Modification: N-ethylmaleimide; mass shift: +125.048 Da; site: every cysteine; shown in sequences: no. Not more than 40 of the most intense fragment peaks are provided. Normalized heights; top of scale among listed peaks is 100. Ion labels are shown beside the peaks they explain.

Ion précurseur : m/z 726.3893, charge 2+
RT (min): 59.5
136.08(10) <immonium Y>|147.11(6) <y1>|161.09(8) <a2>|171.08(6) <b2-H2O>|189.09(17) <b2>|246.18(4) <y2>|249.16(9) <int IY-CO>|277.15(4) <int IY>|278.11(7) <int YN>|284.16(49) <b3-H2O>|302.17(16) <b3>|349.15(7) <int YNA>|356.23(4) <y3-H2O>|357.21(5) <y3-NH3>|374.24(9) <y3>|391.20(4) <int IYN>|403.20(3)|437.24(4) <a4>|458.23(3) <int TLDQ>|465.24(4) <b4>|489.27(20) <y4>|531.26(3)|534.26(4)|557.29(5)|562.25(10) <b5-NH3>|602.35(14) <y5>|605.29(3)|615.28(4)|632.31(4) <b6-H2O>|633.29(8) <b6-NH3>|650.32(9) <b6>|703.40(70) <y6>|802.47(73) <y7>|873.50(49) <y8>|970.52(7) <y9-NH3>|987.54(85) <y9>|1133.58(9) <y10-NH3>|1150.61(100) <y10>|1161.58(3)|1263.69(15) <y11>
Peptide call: TSIYNAVTLDQVK
Confidence: almost certain
Chemical formula: C64H106N16O22
Mass error: -1.9 ppm
Explained intensity: 96%
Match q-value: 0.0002
Neutral mass: 1450.764 Da

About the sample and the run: The study covers Yarrowia lipolytica and Rhodotorula toruloides. Digestion: trypsin. Ion dissociation was performed by HCD.